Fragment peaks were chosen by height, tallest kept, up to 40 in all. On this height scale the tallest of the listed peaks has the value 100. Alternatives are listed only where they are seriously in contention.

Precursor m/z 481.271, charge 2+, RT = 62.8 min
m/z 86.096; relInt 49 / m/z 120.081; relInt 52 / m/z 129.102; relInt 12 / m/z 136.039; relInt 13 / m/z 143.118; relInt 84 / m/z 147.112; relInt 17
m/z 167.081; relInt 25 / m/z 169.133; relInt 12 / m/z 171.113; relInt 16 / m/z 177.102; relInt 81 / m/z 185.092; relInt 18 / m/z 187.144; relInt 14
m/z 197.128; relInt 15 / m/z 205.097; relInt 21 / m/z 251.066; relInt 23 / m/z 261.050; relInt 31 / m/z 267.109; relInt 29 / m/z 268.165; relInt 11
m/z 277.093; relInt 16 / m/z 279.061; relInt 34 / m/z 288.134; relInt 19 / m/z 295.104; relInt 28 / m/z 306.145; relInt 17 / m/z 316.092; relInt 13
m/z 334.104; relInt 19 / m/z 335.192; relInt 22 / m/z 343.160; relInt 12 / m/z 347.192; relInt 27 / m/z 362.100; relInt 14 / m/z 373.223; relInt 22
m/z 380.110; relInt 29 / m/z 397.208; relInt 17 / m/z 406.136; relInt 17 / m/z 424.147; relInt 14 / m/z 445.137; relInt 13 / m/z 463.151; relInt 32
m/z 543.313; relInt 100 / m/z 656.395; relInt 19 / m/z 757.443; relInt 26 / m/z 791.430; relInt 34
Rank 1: GFTLPVAEK [almost certain]
Mods: none | Bond coverage: 5 of 8 | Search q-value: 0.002 | Peptide ends: one end was not made by the enzyme
Labelled peaks:
86.096 → immonium L/I
120.081 → immonium F
129.102 → y1-H2O
143.118 → internal-VA-CO
147.112 → y1
169.133 → internal-PV-CO
171.113 → internal-VA
177.102 → a2
197.128 → internal-PV
205.097 → b2
268.165 → internal-PVA
288.134 → b3-H2O
306.145 → b3
347.192 → y3
397.208 → internal-PVAE
543.313 → y5
656.395 → y6
757.443 → y7

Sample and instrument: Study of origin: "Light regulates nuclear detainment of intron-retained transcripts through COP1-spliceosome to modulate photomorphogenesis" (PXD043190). The sample under study is from Arabidopsis thaliana. Recorded for this sample: genotype: DCS2 overexpression (YFP tag); treatment: immunoprecipitation bait DCS2 (YFP tag). Digestion of the proteins employed trypsin. Precursors were fragmented using HCD; instrument: Orbitrap Fusion.